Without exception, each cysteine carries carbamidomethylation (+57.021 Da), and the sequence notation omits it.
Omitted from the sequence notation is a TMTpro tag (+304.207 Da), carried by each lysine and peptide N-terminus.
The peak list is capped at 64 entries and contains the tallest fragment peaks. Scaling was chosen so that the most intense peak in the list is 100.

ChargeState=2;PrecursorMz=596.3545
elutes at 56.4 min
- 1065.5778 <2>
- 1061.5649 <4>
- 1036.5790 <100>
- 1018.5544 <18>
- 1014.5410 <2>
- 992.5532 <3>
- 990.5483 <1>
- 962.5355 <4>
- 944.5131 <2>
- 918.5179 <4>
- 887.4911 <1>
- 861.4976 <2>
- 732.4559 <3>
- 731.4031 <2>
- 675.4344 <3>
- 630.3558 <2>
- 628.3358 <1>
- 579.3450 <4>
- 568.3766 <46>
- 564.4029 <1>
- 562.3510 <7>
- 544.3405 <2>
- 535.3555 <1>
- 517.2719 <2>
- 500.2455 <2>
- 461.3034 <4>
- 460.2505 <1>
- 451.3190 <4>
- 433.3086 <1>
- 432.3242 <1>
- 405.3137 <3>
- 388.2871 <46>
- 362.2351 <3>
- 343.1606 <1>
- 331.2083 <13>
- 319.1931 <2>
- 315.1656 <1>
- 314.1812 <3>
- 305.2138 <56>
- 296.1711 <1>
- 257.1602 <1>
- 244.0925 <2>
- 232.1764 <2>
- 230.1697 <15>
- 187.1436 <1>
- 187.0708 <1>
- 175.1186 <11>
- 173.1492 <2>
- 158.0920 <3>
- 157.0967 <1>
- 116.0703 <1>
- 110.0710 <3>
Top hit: GVTIGEGVR (firm, 99%)
PTMs: only the fixed ones
Molecular formula: C45[13C]7H91N13[15N]2O16
Theoretical neutral mass: 1190.6944 Da
Mass error: +0.1 ppm
Intensity explained: 31%
Protein: Mannose-1-phosphate guanylyltransferase regulatory subunit alpha (Gmppa, Q922H4)
Organism: Mus musculus
Fragment annotation:
y1-NH3	158.0920
y1	175.1186
y2-NH3	257.1602
whole tag	305.2138
y3-NH3	314.1812
y3	331.2083
b1	362.2351
a2	433.3086
y4	460.2505
b2	461.3034
y5-NH3	500.2455
y5	517.2719
b3-H2O	544.3405
b3	562.3510
y6	630.3558
b4	675.4344
y7	731.4031
b5	732.4559
b6	861.4976
b7	918.5179

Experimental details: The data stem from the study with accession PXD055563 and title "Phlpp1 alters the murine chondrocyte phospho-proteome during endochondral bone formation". The sample derives from Mus musculus. Sample details: material: chondrocytes; extract: total protein (unenriched); fraction: 12. The sample was digested using trypsin. Mass spectrometer: Orbitrap Fusion Lumos.